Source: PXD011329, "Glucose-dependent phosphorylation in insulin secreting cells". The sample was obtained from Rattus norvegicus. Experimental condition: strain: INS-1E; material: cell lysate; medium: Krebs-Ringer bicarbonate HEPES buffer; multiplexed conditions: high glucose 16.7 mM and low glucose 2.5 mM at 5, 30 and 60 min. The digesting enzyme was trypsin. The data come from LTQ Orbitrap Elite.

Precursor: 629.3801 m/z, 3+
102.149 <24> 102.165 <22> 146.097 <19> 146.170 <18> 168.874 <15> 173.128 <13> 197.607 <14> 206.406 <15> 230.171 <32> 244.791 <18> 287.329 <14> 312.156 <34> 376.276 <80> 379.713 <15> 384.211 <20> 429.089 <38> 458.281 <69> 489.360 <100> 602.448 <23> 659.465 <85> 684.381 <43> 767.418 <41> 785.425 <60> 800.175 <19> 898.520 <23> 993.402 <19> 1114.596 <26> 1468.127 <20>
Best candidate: (tmt)-LDPETLESLGLIK(tmt) [0.99]
Modified residues: a TMT 6/10/11-plex tag on the N-terminus and a TMT 6/10/11-plex tag on K13; Elemental formula: C80[13C]8H150N16[15N]2O26; Calculated monoisotopic mass: 1885.1178 Da; Mass error: +0.4 ppm; Intensity explained: 58%; Bonds covered: 7 of 12; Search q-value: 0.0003; Observed mass: 1885.118 Da; Residues the ladder does not order: L1-D2, P3-E4, L6-L9
Matched peaks: 230.171 cleaved tag, 376.276 y1, 458.281 b2, 489.360 y2, 602.448 y3, 659.465 y4, 684.381 b4, 767.418 b5-18, 785.425 b5